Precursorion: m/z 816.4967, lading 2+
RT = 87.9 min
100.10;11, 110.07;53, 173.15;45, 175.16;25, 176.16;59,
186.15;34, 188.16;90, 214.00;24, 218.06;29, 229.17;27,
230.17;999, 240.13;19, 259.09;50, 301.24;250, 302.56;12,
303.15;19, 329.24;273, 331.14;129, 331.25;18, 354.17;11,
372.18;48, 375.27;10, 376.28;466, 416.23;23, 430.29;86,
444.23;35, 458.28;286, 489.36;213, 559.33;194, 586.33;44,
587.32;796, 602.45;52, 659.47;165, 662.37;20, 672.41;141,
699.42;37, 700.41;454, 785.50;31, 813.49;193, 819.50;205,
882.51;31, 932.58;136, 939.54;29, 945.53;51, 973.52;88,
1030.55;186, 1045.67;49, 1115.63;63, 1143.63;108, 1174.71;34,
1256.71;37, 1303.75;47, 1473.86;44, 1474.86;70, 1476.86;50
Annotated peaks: C[Carbamidomethyl]G internal at 218.06, cleaved tag at 230.17, EE internal at 259.09, a_1 at 301.24, b_1 at 329.24, IC[Carbamidomethyl]G internal at 331.14, EEI-18 internal at 354.17, EEI internal at 372.18, y_1 at 376.28, a_2 at 430.29, IIC[Carbamidomethyl]G internal at 444.23, b_2 at 458.28, y_2 at 489.36, a_3 at 559.33, b_3 at 587.32, y_3 at 602.45, y_4 at 659.47, a_4 at 672.41, b_4 at 700.41, a_5 at 785.50, b_5 at 813.49, y_5 at 819.50, y_6 at 932.58, a_6 at 945.53, b_6 at 973.52, b_7 at 1030.55, y_7 at 1045.67, a_8 at 1115.63, b_8 at 1143.63, y_8 at 1174.71, b_9 at 1256.71, y_9 at 1303.75
Interpretation: [TMT6plex]-VEEIIC[Carbamidomethyl]GLIK[TMT6plex]
How sure: 99%
PTMs: a TMT 6/10/11-plex tag on the N-terminus, carbamidomethylation on C6 and a TMT 6/10/11-plex tag on K10
Formula: C68[13C]8H132N14[15N]2O20S
Precursor mass error: +3.4 ppm
Explained intensity: 88%
Bonds covered: 9 of 9
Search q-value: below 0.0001
Source protein: Cytosolic 5'-nucleotidase 3A (Nt5c3a, Q9D020)
Location: 63-72
Taxon: Mus musculus
Order taken from the database: none

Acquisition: Organism(s): Mus musculus. Sample conditions: material: skeletal muscle. Proteolysis was carried out with trypsin. The peptides were measured on Q Exactive HF.